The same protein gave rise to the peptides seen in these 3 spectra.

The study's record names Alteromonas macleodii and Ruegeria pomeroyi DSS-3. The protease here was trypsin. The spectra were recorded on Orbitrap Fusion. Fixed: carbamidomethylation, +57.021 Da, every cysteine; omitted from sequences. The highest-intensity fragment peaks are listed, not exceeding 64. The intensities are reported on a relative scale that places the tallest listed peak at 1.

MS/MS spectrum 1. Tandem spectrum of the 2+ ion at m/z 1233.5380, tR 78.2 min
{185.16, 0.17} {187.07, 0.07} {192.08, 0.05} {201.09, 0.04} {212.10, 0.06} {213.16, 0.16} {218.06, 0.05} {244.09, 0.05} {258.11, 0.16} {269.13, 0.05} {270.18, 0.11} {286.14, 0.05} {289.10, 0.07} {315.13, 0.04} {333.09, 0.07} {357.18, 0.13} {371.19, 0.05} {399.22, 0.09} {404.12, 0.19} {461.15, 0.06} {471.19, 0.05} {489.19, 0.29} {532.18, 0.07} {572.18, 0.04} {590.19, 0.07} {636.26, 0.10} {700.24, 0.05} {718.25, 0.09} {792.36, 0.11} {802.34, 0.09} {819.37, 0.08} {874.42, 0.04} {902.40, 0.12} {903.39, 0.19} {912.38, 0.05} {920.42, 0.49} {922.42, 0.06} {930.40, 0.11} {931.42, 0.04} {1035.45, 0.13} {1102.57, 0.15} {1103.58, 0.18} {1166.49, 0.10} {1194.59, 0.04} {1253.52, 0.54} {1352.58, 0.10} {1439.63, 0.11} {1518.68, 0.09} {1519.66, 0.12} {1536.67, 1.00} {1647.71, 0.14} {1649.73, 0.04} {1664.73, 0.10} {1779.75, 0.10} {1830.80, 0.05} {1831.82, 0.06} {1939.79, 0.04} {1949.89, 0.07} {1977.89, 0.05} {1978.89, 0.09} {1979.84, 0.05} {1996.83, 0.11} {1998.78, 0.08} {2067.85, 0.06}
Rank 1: IVGEAGCDQPSVSMDQRFPNGSD (prob. 99%)
What each peak is: y14 1536.67 | y11 1253.52 | y8 920.42 | y5 489.19 | y8-NH3 903.39 | internal CDQ 404.12 | a2 185.16 | internal GEA 258.11 | b2 213.16 | y15-NH3 1647.71 | y9 1035.45 | internal VGEA 357.18 | y8-H2O 902.40 | y14-NH3 1519.66 | b3 270.18 | y7 792.36 | y13 1439.63 | y18 1996.83 | b9 930.40 | y16 1779.75 | y6 636.26 | y15 1664.73 | y12 1352.58 | y10 1166.49 | y14-H2O 1518.68 | b8 802.34 | b18+i 1978.89 | b4 399.22 | internal GE 187.07 | a18 1949.89 | internal GCD 333.09 | internal AGC 289.10 | b17+i 1831.82 | internal PN 212.10 | y19 2067.85 | internal GCDQ 461.15 | b18 1977.89 | y5-H2O 471.19 | b9-H2O 912.38 | internal VGE 286.14 | b17 1830.80 | internal PSVS 371.19 | internal DQ 244.09 | internal PNG 269.13 | internal GC 218.06 | internal GEAG 315.13 | internal EA 201.09 | y17 1939.79

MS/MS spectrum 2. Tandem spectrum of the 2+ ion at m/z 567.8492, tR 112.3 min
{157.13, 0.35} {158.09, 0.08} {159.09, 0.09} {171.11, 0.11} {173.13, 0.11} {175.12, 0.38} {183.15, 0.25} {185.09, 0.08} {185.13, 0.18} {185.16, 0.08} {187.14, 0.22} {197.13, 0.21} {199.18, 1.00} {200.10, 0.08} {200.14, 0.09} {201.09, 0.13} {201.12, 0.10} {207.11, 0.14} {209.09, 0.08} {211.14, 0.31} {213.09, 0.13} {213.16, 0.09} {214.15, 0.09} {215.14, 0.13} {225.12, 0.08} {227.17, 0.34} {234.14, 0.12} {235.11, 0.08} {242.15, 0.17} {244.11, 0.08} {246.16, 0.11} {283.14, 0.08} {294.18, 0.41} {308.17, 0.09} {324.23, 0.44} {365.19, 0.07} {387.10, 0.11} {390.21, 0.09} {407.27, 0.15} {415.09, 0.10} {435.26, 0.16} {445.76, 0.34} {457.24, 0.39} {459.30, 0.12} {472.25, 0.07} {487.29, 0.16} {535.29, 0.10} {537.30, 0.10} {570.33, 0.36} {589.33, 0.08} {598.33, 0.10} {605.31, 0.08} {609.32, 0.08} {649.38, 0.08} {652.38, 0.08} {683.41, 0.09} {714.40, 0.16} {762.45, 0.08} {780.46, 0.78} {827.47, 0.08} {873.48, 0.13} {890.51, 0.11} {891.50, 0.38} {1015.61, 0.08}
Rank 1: LLQPILYFK (prob. 99%)
What each peak is: a2 199.18 | y6 780.46 | internal PIL 324.23 | y2 294.18 | y3 457.24 | y7-NH3 891.50 | y4 570.33 | b2 227.17 | internal PILY 487.29 | b4-NH3 435.26 | internal ILYF 537.30 | y5 683.41

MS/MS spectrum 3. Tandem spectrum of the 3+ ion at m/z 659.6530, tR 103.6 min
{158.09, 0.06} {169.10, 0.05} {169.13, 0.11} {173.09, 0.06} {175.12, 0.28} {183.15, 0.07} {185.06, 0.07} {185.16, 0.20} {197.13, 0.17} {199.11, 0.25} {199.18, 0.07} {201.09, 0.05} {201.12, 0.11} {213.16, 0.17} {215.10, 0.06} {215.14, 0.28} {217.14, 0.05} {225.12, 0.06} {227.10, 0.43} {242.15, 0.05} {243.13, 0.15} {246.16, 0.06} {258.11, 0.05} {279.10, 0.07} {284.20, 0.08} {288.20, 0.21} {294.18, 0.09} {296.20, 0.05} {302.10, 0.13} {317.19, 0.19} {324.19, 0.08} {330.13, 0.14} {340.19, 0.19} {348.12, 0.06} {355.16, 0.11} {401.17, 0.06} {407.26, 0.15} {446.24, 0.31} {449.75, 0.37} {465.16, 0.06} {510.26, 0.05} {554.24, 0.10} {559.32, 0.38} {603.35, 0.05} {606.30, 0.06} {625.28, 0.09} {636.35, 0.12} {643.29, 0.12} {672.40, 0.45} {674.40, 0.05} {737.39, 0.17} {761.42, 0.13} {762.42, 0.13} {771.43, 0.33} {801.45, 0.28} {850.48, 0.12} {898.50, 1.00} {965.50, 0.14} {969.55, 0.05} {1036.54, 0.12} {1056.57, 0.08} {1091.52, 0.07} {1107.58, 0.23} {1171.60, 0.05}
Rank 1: EIVDDAYDSAPELIEAAR (prob. 99%)
What each peak is: y8 898.50 | y6 672.40 | internal PE 227.10 | y5 559.32 | y8²⁺ 449.75 | y4 446.24 | y7 801.45 | a2 215.14 | y1 175.12 | internal PE-CO 199.11 | internal IV-CO 185.16 | y3 317.19 | internal PEL 340.19 | internal IV 213.16 | b2 243.13 | internal VDD 330.13 | internal DDA 302.10 | b6 643.29 | b5-H2O 554.24 | b6-H2O 625.28 | b3-H2O 324.19 | y10 1056.57 | internal YD 279.10 | internal VDDA 401.17 | internal EA-CO 173.09 | y1-NH3 158.09 | y2 246.16 | internal VD 215.10 | b2-H2O 225.12 | internal DDAY 465.16 | y11 1171.60 | internal EA 201.09 | internal AP 169.10

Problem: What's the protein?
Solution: Serine acetyltransferase (cysE, Q5LR82, Ruegeria pomeroyi).

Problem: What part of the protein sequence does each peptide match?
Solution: EIVDDAYDSAPELIEAAR (70-87), LLQPILYFK (103-111), IVGEAGCDQPSVSMDQRFPNGSD (248-270).

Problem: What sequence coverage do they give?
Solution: 50 of its 270 residues (19%).